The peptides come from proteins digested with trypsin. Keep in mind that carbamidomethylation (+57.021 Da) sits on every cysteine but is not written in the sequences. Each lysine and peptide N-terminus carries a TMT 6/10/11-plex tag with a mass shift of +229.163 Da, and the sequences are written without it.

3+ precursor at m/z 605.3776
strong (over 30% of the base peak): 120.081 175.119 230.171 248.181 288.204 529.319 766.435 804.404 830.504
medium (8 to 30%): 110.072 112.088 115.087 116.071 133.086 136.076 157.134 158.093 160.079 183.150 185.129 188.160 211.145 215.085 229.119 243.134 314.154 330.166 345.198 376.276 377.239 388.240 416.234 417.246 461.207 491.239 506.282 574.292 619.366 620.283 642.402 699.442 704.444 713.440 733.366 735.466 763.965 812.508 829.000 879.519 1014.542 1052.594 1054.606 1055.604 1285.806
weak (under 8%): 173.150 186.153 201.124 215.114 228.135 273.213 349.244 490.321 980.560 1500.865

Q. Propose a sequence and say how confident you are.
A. DAILAVLKDELR
How sure: 99%

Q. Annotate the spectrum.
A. 230.171 [cleaved tag], 175.119 [y1], 288.204 [y2], 529.319 [b3], 158.093 [y1-NH3], 713.440 [b5], 345.198 [b1], 417.246 [y3], 642.402 [b4], 699.442 [b9²⁺], 416.234 [b2], 763.965 [b10²⁺], 812.508 [b6], 112.088 [immonium R-NH3], 735.466 [y11²⁺], 388.240 [a2], 1285.806 [y9]
Further peaks fit a co-eluting peptide: FELFIVGR, charge 2, m/z 605.36; its peaks: 506.282 [b2], 619.366 [b3], 704.444 [y6], 766.435 [b4], 879.519 [b5]